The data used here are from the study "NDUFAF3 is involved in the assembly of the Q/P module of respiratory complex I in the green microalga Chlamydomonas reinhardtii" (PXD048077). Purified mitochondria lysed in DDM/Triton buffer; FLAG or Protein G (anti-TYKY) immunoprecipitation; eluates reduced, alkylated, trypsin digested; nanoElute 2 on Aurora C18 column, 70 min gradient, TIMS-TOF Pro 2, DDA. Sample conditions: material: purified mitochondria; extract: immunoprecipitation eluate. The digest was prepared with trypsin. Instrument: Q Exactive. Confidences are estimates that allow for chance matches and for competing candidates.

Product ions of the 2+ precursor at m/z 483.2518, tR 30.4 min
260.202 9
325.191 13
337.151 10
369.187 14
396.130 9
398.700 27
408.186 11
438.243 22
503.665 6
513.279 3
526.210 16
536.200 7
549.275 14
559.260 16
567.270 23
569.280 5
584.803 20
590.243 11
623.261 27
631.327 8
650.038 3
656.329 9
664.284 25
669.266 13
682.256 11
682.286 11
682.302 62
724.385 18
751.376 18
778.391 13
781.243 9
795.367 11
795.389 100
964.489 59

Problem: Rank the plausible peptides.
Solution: GLLDEAGYK [99%]

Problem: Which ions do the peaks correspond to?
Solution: 438.243 -> y4 | 549.275 -> y5-H2O | 567.270 -> y5 | 656.329 -> b7 | 664.284 -> y6-H2O | 682.302 -> y6 | 795.389 -> y7

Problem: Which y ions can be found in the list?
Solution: y4, y5, y6 and y7.

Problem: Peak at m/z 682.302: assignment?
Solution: m/z 682.302 is assigned as y6, that is, the last 6 residues (DEAGYK), charge 1+.

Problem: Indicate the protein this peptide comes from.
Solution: Selenide, water dikinase (CHLRE_13g562501v5, A0A2K3CZ09), residues 288 to 296.

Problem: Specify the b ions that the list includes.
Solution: b7.